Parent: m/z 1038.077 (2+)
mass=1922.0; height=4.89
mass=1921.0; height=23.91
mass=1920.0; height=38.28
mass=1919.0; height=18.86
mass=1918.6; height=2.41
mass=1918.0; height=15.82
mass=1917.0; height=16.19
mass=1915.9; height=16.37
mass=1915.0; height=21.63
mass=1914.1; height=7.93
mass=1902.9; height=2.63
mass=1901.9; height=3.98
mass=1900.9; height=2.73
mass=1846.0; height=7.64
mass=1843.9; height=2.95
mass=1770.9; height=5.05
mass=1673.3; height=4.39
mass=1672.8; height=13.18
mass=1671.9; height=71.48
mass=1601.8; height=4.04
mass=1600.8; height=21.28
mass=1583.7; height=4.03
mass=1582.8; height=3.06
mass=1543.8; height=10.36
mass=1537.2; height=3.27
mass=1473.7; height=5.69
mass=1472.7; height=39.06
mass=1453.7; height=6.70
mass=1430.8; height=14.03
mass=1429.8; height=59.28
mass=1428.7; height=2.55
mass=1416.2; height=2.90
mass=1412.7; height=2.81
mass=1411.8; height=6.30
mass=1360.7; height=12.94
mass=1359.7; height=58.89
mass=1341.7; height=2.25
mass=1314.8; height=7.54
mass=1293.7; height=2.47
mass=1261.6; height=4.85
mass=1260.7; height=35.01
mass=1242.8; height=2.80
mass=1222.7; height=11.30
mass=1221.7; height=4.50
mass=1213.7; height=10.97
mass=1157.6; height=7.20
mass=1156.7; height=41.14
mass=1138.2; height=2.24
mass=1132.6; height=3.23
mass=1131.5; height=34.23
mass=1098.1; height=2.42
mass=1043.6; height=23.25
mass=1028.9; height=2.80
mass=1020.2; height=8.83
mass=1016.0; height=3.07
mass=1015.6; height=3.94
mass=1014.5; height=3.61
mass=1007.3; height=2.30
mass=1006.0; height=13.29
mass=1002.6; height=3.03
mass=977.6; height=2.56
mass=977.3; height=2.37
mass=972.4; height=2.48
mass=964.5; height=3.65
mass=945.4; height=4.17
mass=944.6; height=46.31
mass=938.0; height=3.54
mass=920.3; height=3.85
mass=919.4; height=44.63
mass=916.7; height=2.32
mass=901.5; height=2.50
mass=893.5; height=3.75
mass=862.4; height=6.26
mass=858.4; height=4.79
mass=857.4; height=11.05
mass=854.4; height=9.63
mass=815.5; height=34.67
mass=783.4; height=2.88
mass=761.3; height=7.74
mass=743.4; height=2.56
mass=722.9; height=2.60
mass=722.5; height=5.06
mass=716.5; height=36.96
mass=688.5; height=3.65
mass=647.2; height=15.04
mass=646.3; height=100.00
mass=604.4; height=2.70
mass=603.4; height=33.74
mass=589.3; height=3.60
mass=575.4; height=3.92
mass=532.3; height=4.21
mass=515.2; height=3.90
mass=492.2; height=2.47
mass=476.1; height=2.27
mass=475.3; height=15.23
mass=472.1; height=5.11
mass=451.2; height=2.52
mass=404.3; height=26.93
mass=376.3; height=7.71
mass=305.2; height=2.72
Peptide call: [+304.2071]-VAQIVEVLGTDGGPPYR, probability 99%
Elemental formula: C87[13C]7H152N22[15N]2O28; Species: Streptomyces formicae; Order not shown by the fragments: P14-Y16
Peak identities: 532.3 = y4, 589.3 = y5, 646.3 = y6, 761.3 = y7, 862.4 = y8, 919.4 = y9, 1131.5 = y11, 1260.7 = y12, 1359.7 = y13, 1472.7 = y14, 1600.8 = y15, 1671.9 = y16, 404.3 = b1, 475.3 = b2, 603.4 = b3, 716.5 = b4, 815.5 = b5, 944.6 = b6, 1043.6 = b7, 1156.7 = b8, 1213.7 = b9, 1314.8 = b10, 1429.8 = b11, 1543.8 = b13, 1900.9 = b16, 515.2 = y4-NH3, 1014.5 = y10-H2O, 1341.7 = y13-H2O, 1582.8 = y15-H2O, 1583.7 = y15-NH3, 1411.8 = b11-H2O, 376.3 = a1, 575.4 = a3, 688.5 = a4, 916.7 = a6, 1015.6 = a7, 476.1 = b2 M+1, 604.4 = b3 M+1, 647.2 = y6 M+1, 920.3 = y9 M+1, 945.4 = b6 M+1, 1132.6 = y11 M+1, 1157.6 = b8 M+1, 1261.6 = y12 M+1, 1360.7 = y13 M+1, 1430.8 = b11 M+1, 1473.7 = y14 M+1, 1601.8 = y15 M+1, 1672.8 = y16 M+1

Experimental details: The sample material stems from Streptomyces formicae. Protease: trypsin. Instrument and fragmentation method: Orbitrap Eclipse, CID. MS2 resolution: low (0.5 m/z tolerance).